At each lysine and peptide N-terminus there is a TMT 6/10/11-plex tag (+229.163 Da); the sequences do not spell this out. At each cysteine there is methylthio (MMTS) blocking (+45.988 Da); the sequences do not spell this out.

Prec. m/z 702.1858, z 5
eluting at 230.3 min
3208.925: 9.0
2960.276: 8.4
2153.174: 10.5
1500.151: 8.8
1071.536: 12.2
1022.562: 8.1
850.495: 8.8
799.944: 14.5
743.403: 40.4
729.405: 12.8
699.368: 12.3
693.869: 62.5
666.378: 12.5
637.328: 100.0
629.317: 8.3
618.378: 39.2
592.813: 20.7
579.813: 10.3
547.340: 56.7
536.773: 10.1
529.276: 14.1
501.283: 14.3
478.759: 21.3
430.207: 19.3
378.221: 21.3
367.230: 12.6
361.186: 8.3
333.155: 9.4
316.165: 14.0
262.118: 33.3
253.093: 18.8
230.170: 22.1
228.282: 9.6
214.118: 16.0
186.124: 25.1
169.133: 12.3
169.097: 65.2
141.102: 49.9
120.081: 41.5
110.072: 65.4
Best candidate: HIADLAGNHDLVLPVPAFNVIN[Deamidated]GGSHAGNK (very high)
Mods: deamidation on N22
Precursor mass error: +2.6 ppm
Share of listed intensity explained: 88%
Cleavages seen: 15 of 29
Protein: Beta-enolase (ENO3, P25704)
Observed mass: 3505.893 Da
Peaks accounted for: 110.07 -> immonium H, 120.08 -> immonium F, 141.10 -> int PA-CO, 169.10 -> int PA, 186.12 -> int NV-CO, 214.12 -> int NV, 230.17 -> tag ion, 253.09 -> int HD, 262.12 -> int FN, 316.17 -> int PAF, 333.16 -> int AFN, 361.19 -> int FNV, 367.23 -> b1, 378.22 -> y5^2, 430.21 -> int PAFN, 478.76 -> y8^2, 529.28 -> int PAFNV, 547.34 -> y3, 579.81 -> b9^2, 592.81 -> y10^2, 618.38 -> y4, 637.33 -> b10^2, 666.38 -> b4, 693.87 -> b11^2, 699.37 -> y12^2, 743.40 -> b12^2, 799.94 -> b13^2, 850.50 -> b6, 1071.54 -> y9

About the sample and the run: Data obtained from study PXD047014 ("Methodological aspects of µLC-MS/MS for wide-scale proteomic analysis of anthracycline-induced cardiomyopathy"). Organism of origin: Oryctolagus cuniculus. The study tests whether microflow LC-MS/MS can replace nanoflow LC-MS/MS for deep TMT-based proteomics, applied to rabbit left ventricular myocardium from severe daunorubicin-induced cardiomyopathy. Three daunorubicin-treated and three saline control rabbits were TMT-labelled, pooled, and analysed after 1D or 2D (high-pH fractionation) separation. Experimental condition: strain: New Zealand White; material: left ventricular myocardium; tmt channels: daunorubicin-treated and saline control, 3 animals each. The enzyme used for digestion was trypsin. The peptide ions were fragmented by HCD; the mass spectrometer was Q Exactive.